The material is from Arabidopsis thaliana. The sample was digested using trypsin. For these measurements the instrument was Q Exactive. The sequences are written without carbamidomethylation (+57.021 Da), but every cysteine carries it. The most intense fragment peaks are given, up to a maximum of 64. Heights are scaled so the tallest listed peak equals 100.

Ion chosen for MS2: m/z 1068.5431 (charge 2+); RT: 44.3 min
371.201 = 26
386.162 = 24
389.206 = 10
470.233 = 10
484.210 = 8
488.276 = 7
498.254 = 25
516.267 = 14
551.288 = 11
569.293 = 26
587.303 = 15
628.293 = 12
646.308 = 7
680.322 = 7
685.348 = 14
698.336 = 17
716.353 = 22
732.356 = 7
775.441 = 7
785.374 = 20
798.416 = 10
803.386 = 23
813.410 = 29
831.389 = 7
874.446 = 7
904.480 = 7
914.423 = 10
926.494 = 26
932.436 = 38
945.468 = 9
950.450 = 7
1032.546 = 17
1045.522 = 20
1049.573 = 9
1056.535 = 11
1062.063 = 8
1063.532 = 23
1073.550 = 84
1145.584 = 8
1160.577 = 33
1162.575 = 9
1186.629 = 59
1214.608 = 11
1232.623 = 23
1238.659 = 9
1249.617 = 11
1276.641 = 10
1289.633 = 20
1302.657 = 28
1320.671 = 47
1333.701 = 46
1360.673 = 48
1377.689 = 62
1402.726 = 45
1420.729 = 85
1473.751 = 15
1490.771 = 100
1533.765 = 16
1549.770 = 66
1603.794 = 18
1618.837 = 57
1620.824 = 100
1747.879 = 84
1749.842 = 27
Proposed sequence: TLTAEAESFLKEGIQEQLE
Posterior probability: 99%
Calculated monoisotopic mass: 2135.0634 Da
Mass error: +3.9 ppm
Intensity explained: 77%
Bond coverage: 13 of 18
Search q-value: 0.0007
Observed mass: 2135.072 Da
Specificity: one end was not made by the enzyme
Matched peaks: 389.206 -> y3, 488.276 -> a5, 498.254 -> b5-H2O, 516.267 -> b5, 569.293 -> b6-H2O, 587.303 -> b6, 628.293 -> y5-H2O, 646.308 -> y5, 698.336 -> b7-H2O, 716.353 -> b7, 785.374 -> b8-H2O, 803.386 -> b8, 874.446 -> b16²⁺, 932.436 -> b9-H2O, 945.468 -> y8, 950.450 -> b9, 1045.522 -> b10-H2O, 1056.535 -> y9-NH3, 1063.532 -> b10, 1073.550 -> y9, 1186.629 -> y10, 1302.657 -> b12-H2O, 1320.671 -> b12, 1333.701 -> y11, 1360.673 -> b13-NH3, 1377.689 -> b13, 1402.726 -> y12-H2O, 1420.729 -> y12, 1473.751 -> b14-NH3, 1490.771 -> b14, 1549.770 -> y13, 1603.794 -> y14-NH3, 1618.837 -> b15, 1620.824 -> y14, 1747.879 -> b16, 1749.842 -> y15